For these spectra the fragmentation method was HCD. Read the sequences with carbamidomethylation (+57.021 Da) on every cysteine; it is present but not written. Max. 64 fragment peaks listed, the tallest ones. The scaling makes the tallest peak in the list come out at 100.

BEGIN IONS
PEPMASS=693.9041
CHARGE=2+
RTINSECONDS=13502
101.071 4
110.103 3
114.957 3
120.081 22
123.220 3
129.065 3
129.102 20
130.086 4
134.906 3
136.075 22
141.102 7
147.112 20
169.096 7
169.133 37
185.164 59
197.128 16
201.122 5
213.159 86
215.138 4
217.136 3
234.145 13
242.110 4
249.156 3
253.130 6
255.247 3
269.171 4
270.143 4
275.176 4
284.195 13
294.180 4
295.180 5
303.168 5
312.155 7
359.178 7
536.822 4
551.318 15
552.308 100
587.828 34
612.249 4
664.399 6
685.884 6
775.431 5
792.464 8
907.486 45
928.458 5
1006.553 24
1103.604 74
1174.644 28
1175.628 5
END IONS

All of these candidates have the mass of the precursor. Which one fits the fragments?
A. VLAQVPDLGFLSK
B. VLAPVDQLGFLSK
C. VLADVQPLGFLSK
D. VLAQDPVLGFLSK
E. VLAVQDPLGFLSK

The peptide is VLAPVDQLGFLSK (B). Number of matched b and y ions: 10 for A, 13 for B, 10 for C, 10 for D and 10 for E.

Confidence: 0.99
Fragment ions: 552.308 is y(10)^2+, 213.159 is b(2), 1103.604 is y(10), 185.164 is a(2), 907.486 is y(8), 169.133 is PV-28 internal, 587.828 is y(11)^2+, 1174.644 is y(11), 1006.553 is y(9), 120.081 is imm(F), 129.102 is y(1)-18, 147.112 is y(1), 197.128 is PV internal, 551.318 is y(5), 234.145 is y(2), 284.195 is b(3), 792.464 is y(7), 312.155 is PVD internal, 169.096 is AP internal, 141.102 is AP-28 internal, 664.399 is y(6), 201.122 is LS internal, 775.431 is y(7)-17, 101.071 is imm(Q), 130.086 is y(1)-17